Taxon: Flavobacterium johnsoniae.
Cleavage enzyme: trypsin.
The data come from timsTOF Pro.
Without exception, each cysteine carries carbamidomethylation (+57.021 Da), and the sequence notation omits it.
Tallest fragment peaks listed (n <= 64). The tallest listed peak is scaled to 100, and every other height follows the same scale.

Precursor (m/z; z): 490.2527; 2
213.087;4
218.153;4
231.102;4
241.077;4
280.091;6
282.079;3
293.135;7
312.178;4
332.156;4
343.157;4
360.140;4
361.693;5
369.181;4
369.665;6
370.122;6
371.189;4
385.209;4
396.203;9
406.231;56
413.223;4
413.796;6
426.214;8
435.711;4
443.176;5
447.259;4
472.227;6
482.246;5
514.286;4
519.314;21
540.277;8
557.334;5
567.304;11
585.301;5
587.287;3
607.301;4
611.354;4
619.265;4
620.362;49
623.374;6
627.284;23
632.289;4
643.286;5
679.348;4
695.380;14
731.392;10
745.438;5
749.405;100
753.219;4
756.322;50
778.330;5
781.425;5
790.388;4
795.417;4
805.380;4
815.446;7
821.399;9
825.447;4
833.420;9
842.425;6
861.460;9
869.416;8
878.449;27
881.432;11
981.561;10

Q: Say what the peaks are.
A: 218.153 is y2, 406.231 is y4, 519.314 is y5, 620.362 is y6, 749.405 is y7, 878.449 is y8, 360.140 is b3, 731.392 is y7-H2O, 213.087 is b2-H2O, 443.176 is b4-H2O

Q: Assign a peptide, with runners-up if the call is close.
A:
- TEETISTAK [very strong]

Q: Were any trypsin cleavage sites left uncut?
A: No.

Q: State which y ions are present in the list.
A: y2, y4, y5, y6, y7 and y8.

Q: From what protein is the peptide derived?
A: Mechanosensitive ion channel protein MscS (BKM63_11355, A0A1J7CRE8), residues 761 to 769.

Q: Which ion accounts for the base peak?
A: The peak at m/z 749.405 comes from y7, that is, the last 7 residues (ETISTAK), charge 1+.